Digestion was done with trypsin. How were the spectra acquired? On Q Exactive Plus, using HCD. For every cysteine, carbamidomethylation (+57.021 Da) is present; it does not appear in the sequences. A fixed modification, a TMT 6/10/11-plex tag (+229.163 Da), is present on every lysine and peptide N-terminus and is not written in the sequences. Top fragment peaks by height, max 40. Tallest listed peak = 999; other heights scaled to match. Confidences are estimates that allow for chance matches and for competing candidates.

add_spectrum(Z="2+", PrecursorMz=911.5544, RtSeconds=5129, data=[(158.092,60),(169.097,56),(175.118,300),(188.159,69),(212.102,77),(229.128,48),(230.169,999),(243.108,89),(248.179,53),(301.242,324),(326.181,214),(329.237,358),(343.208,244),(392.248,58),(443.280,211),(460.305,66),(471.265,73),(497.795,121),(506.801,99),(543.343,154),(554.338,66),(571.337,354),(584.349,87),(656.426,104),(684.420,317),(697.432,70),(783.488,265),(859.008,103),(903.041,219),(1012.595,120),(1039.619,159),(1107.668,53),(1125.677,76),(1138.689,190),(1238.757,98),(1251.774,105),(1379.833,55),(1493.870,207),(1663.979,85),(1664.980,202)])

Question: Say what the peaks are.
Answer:
175.118 → y1
343.208 → y3
471.265 → y4
584.349 → y5
697.432 → y6
1039.619 → y9
1138.689 → y10
1251.774 → y11
1379.833 → y12
1493.870 → y13
329.237 → b1
443.280 → b2
571.337 → b3
684.420 → b4
783.488 → b5
1012.595 → b7
1125.677 → b8
1238.757 → b9
158.092 → y1-NH3
229.128 → y2-NH3
326.181 → y3-NH3
1107.668 → b8-H2O
301.242 → a1
543.343 → a3
656.426 → a4
903.041 → prec-NH3^2+
169.097 → internal-PA
243.108 → internal-NQ
230.169 → cleaved tag

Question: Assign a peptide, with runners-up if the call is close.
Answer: VNQLVQTLILQPAR
Estimated probability: 99%

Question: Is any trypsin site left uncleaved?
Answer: Count: 0.

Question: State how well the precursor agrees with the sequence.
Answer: The m/z should be 911.5592 in theory, so the error is -5.3 ppm.

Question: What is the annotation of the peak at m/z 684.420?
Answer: Identity of m/z 684.420: b4 - the first 4 residues (VNQL), charge 1+.

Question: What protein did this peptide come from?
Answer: Rho GTPase activating protein 4 (Arhgap4, B1AUY3), residues 701 to 714 (not unique: other genes encoding it, 1).